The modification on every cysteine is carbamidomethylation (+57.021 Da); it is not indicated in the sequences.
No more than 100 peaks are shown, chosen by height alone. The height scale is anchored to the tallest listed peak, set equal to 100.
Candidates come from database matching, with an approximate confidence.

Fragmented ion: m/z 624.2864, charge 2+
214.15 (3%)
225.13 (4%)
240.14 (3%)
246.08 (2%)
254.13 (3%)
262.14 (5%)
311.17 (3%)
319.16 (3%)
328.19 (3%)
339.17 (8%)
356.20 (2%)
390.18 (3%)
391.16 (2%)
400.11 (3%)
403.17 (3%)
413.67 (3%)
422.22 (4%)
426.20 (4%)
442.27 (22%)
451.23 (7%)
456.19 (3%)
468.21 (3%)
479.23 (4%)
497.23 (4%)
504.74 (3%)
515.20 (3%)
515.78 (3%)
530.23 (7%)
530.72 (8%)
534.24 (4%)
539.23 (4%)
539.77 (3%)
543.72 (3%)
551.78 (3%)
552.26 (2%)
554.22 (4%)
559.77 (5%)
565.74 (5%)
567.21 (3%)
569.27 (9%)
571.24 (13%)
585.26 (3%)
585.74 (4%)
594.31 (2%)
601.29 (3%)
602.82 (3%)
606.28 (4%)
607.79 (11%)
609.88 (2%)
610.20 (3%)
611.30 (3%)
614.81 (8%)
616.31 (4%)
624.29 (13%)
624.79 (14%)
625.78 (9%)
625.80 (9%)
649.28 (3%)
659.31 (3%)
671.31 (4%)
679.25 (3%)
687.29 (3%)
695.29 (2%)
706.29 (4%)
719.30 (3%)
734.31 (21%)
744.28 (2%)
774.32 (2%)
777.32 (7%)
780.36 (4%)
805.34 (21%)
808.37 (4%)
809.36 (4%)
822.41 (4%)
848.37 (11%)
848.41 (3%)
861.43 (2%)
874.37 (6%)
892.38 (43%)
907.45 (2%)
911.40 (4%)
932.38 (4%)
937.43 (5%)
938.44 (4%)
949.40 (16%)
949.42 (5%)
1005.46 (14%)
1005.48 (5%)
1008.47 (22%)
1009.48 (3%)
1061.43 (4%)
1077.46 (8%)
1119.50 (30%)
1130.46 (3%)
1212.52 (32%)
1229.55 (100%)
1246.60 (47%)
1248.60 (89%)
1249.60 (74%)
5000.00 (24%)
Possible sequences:
#1 QNLSAYHDGDK, 99%
Chemical formula: C52H78N16O20
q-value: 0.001
Neutral mass: 1246.558 Da
Order not fixed by the main ion series: H7-D8, D10-K11
Annotated peaks: 892.38 y8, 1119.50 y10, 734.31 y6, 805.34 y7, 1005.46 y9, 571.24 y5, 339.17 b3-NH3, 874.37 y8-H2O, 262.14 y2, 554.22 y5-NH3, 497.23 b5-NH3, 911.40 b8-H2O, 426.20 b4-NH3, 659.31 b6-H2O, 319.16 y3, 403.17 y7 2+, 328.19 a3, 356.20 b3

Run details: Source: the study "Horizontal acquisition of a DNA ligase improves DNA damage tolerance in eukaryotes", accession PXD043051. Species sampled: Adineta vaga. Recorded for this sample: material: whole animal soluble protein extract. Proteins were digested with trypsin. The instrument in this experiment was timsTOF Pro.